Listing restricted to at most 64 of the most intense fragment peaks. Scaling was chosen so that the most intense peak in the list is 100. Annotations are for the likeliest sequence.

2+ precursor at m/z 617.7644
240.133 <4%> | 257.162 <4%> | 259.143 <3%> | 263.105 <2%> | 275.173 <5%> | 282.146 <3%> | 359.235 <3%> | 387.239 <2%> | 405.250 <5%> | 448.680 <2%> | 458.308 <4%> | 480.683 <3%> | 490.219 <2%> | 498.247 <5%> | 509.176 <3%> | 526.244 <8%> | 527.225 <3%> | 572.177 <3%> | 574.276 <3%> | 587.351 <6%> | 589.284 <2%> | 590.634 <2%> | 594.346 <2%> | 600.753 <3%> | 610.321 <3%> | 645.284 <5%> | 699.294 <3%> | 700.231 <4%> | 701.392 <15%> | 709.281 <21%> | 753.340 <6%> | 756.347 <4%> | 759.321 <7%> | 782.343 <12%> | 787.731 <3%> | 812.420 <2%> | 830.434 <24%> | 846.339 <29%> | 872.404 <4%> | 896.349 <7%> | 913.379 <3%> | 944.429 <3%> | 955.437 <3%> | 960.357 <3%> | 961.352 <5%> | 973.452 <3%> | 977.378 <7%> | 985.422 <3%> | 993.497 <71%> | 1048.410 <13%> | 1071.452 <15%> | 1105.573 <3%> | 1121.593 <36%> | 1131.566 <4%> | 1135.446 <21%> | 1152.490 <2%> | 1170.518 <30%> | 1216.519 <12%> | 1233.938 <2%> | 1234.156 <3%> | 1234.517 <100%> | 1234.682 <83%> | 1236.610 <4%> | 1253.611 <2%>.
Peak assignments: 275.173 is y2, 709.281 is y6, 846.339 is y7, 977.378 is y8, 1048.410 is y9, 1135.446 is y10, 526.244 is b5, 960.357 is b9, 480.683 is b9^2, 257.162 is y2-H2O, 645.284 is y6-CH4SO, 782.343 is y7-CH4SO, 913.379 is y8-CH4SO, 1071.452 is y10-CH4SO, 240.133 is b3-H2O, 896.349 is b9-CH4SO, 498.247 is a5, 1234.517 is parent
Putative IDs: {"VSAMHGDM[Oxidation]DQK": 0.99}
Modifications: oxidation on M8
Formula: C48H79N15O19S2
Share of listed intensity explained: 40%
Bonds covered: 6 of 10
Observed mass: 1233.514 Da
Specificity: one end was not made by the enzyme

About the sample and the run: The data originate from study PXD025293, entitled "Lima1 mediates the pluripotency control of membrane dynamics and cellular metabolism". The sample material stems from Mus musculus. Experimental condition: treatment: proximity-dependent biotinylation of Lima1 interactors; extract: anti-biotin antibody enrichment of biotinylated peptides. The protein sample was treated with trypsin for digestion. Data were collected on timsTOF Pro. Note that fragments of known charge are reported as if singly charged.